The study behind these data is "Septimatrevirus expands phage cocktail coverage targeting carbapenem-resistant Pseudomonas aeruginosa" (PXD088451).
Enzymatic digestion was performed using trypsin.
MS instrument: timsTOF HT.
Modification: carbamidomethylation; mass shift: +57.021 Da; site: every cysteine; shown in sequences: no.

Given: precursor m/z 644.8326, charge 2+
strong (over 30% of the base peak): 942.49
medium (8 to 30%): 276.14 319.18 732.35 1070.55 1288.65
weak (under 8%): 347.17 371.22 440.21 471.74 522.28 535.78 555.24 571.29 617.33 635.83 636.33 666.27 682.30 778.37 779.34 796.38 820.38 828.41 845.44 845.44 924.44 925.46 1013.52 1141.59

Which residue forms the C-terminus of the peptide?
Residue: lysine (K).

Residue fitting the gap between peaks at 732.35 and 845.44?
The spacing comes out at 113.09. That corresponds to leucine or isoleucine (L/I), residue mass 113.08.

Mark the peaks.
- 617.33: y5
- 732.35: y6 +D
- 845.44: y7 +L
- 942.49: y8 +P
- 1013.52: y9 +A
- 1070.55: y10 +G
- 535.78: y10^2
- 1141.59: y11 +A
- 571.29: y11^2
- 276.14: b3 +FAG
- 347.17: b4 +A
- 371.22: y3-NH3
- 828.41: y7-NH3
- 925.46: y8-NH3
- 319.18: a4
- 635.83: p-H2O^2
- 636.33: p-NH3^2
- 1288.65: p
- 440.21: int. PLDN
- 555.24: int. PLDND

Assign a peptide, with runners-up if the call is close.
1. FAGAPLDNDQIK: firm

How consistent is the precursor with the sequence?
The calculated m/z comes out at 644.8302, for an error of +3.7 ppm.

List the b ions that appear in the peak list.
b3 and b4.

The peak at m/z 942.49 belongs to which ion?
m/z 942.49 = y8; the last 8 residues (PLDNDQIK), charge 1+.